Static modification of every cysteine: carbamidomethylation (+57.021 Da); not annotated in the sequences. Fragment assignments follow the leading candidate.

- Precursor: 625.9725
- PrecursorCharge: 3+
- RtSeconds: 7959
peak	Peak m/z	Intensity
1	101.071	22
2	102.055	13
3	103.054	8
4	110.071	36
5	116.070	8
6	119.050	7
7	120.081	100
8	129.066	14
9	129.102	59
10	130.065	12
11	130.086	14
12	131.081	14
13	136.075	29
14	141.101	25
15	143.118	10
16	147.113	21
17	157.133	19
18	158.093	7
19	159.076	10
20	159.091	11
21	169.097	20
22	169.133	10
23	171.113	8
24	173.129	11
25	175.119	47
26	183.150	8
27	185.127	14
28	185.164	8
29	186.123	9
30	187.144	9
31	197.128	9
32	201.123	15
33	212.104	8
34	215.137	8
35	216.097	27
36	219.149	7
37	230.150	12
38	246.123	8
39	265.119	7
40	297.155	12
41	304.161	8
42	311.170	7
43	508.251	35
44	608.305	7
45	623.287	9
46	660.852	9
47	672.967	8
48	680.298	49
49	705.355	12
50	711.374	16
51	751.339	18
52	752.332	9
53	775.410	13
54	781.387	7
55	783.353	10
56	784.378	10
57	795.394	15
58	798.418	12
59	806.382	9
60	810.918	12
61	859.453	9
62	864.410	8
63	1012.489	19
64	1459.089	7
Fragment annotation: 102.055 immonium E | 120.081 immonium F | 158.093 y1-NH3 | 175.119 y1 | 230.150 b2 | 304.161 y2 | 311.170 int(PVN) | 508.251 y4 | 623.287 y5 | 680.298 y6 | 751.339 y7 | 784.378 b7 | 864.410 y8 | 1012.489 b9
Peptide candidates:
1. TKPVNDEIDLAGN[Deamidated]GFER (0.98)
Chemical formula: C80H126N22O30
Calculated mass: 1874.9010 Da
Precursor mass error: -2.8 ppm
Backbone bonds with an ion: 9 of 16
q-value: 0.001
Source protein: C-methyltransferase (BB0127, A0A0H3LNL7)
Residues: 254-270
Protein's organism: Bordetella bronchiseptica
Neutral mass: 1874.896 Da
Residues the ladder does not order: T1-K2, P3-E7, I8-D9, G14-F15

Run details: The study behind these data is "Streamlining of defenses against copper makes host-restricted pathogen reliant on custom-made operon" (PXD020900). organism=Bordetella bronchiseptica. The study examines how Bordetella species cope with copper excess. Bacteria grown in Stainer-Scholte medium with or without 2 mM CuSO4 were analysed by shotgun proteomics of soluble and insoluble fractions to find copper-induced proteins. Experimental condition: material: cells; medium: Stainer-Scholte medium. The peptides come from proteins digested with trypsin. MS/MS acquired on Q Exactive.